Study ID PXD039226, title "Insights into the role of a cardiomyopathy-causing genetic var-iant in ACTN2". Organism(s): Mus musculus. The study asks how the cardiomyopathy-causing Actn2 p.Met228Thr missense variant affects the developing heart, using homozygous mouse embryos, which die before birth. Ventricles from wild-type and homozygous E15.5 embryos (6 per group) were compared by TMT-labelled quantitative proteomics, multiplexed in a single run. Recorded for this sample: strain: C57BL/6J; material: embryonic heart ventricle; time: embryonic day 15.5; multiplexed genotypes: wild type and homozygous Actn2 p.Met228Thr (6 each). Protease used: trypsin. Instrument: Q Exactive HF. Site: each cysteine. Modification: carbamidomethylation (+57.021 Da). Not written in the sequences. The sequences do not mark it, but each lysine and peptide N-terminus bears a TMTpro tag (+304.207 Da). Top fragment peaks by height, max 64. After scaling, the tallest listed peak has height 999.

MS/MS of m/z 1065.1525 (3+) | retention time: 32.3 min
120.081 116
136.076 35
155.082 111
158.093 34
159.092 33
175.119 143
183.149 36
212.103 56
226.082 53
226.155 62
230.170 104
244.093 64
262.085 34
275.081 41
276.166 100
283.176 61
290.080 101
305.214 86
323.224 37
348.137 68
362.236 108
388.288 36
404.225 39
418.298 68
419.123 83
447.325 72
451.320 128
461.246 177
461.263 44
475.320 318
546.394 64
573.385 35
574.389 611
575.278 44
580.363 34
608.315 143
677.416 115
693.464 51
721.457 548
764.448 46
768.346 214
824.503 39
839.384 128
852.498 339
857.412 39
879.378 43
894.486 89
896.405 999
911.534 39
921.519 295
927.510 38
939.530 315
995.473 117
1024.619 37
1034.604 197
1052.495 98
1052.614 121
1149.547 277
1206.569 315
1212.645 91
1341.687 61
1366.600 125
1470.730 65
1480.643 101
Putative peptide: GLVFMSICEENENCGPGVGACFGQTR - 99%
Modifications: only the fixed ones
Molecular formula: C127[13C]7H210N36[15N]2O44S4
Mass error: -2.0 ppm
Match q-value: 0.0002
Protein's organism: Mus musculus
Observed mass: 3192.436 Da
Residues the ladder does not order: N11-E12
Peak identities: 120.08 (F immonium), 155.08 (int(GP)), 158.09 (y1-NH3), 175.12 (y1), 212.10 (int(GPG)), 226.08 (int(EN-H2O)), 244.09 (int(EN)), 262.09 (int(CE-CO)), 275.08 (int(NC)), 276.17 (y2), 290.08 (int(CE)), 305.21 (intact tag), 362.24 (b1), 404.23 (y3), 419.12 (int(CEE)), 447.33 (a2), 461.25 (y4), 475.32 (b2), 546.39 (a3), 574.39 (b3), 575.28 (y11 2+), 608.32 (y5), 693.46 (a4), 721.46 (b4), 768.35 (y6), 824.50 (a5), 839.38 (y7), 852.50 (b5), 879.38 (y8-NH3), 896.41 (y8), 911.53 (a6), 921.52 (b6-H2O), 939.53 (b6), 995.47 (y9), 1024.62 (a7), 1034.60 (b7-H2O), 1052.50 (y10), 1052.61 (b7), 1149.55 (y11), 1206.57 (y12), 1212.65 (b8), 1341.69 (b9), 1366.60 (y13), 1470.73 (b10), 1480.64 (y14)